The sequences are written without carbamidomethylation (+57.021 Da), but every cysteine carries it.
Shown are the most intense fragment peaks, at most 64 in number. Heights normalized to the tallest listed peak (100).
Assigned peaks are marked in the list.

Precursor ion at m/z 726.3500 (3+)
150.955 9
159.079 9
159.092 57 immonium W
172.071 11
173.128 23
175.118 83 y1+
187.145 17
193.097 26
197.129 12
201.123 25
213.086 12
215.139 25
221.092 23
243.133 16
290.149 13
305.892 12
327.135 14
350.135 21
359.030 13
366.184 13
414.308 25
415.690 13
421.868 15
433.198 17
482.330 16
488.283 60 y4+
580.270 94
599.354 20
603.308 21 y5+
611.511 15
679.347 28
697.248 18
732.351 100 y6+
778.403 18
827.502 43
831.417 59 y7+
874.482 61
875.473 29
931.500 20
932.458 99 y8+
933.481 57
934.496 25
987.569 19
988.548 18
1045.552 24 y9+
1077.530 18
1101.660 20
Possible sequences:
  WNTDNTLGTEITVEDQ(deam)LAR (confidence 0.90)
Modifications: deamidation on Q16
Molecular formula: C92H145N25O36
Cleavages seen: 7 of 18
Species: Homo sapiens
Observed mass: 2176.028 Da

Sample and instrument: Derived from Homo sapiens. The protein sample was treated with trypsin for digestion. The experiment used HCD for fragmentation.